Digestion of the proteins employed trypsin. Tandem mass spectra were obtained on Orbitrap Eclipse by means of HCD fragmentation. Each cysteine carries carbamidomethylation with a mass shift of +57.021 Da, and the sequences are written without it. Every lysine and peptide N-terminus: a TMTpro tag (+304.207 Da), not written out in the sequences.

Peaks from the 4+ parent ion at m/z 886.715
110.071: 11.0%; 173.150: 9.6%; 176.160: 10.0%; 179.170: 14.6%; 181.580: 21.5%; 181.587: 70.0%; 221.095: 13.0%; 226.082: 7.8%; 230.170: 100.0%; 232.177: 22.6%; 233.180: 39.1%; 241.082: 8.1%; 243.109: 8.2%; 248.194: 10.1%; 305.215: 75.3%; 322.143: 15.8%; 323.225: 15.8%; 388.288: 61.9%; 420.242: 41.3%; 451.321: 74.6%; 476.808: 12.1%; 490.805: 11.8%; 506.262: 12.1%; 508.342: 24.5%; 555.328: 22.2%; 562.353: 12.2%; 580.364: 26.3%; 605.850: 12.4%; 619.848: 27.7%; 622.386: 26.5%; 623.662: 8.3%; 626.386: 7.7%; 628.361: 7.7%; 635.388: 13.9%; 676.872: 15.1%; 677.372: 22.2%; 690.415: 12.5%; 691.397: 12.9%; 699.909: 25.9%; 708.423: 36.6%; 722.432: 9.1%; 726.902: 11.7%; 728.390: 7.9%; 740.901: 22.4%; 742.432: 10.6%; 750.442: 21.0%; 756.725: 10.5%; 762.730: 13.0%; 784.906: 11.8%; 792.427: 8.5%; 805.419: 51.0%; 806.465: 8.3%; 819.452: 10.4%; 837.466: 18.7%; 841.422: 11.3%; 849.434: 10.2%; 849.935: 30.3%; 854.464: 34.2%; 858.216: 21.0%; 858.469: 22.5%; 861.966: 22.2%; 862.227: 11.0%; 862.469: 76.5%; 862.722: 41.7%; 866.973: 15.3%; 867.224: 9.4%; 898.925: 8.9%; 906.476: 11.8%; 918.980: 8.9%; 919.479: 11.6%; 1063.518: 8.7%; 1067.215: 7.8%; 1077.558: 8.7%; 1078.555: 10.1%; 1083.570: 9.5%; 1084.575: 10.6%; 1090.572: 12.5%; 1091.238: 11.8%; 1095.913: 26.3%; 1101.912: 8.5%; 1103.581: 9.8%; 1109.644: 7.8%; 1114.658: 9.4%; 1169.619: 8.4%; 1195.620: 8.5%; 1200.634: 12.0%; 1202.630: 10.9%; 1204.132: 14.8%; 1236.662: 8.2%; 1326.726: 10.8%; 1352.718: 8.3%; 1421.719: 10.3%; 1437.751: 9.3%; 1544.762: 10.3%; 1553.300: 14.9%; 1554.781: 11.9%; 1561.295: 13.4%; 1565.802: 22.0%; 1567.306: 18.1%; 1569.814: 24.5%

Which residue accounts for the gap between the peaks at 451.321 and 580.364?
The interval measures 129.043 and matches glutamate (E), residue mass 129.043.

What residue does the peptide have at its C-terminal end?
K, lysine.

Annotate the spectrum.
451.321	y1
580.364	y2
708.423	y3
837.466	y4
635.388	y5^2
699.909	y6^2
420.242	b1
490.805	b3^2
1109.644	b4
555.328	b4^2
619.848	b5^2
676.872	b6^2
740.901	b7^2
805.419	b8^2
861.966	b9^2
918.980	b10^2
562.353	y2-H2O
690.415	y3-H2O
691.397	y3-NH3
819.452	y4-H2O
626.386	y5-H2O^2
862.227	prec-H3PO4^4
305.215	tag ion
677.372	b6^2 M+1
919.479	b10^2 M+1

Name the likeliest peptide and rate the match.
DKQEENQELNQT(+79.97)EKEQEK
Probability: 99%

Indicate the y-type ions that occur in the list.
y1, y2, y3, y4, y5 and y6.

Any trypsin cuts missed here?
Uncut after K2 and K14; total 2.